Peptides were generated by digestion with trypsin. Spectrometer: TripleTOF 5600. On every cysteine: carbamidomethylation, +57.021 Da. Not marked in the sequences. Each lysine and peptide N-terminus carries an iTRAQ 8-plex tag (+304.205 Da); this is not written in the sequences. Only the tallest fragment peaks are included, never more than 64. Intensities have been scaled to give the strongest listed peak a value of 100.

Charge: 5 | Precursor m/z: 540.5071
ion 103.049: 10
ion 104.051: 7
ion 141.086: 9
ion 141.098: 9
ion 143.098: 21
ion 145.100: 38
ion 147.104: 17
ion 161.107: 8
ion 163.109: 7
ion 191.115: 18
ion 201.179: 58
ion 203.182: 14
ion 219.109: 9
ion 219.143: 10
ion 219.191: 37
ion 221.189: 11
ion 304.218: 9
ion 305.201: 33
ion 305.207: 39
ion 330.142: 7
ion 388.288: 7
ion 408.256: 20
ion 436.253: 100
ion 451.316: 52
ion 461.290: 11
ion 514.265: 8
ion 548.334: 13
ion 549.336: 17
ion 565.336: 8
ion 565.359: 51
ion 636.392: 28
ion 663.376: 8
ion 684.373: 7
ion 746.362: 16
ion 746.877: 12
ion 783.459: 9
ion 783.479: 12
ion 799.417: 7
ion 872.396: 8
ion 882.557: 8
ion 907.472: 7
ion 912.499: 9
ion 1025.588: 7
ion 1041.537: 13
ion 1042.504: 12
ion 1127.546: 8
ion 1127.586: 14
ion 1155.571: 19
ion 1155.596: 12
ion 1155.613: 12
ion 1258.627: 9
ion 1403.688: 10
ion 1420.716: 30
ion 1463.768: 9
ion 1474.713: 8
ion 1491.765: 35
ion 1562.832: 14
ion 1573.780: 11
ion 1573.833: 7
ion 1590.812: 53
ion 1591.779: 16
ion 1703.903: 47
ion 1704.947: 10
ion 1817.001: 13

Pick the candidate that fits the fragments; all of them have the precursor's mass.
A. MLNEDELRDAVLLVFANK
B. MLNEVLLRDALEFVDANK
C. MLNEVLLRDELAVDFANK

A = MLNEDELRDAVLLVFANK.

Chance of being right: 99%
Matched peaks: 451.316 y1; 565.359 y2; 636.392 y3; 783.459 y4; 436.253 b1; 549.336 b2; 663.376 b3; 1420.716 b9; 1491.765 b10; 746.362 b10^2; 1590.812 b11; 1703.903 b12; 1817.001 b13; 548.334 y2-NH3; 1403.688 b9-NH3; 1474.713 b10-NH3; 1573.780 b11-NH3; 408.256 a1; 104.051 imm. M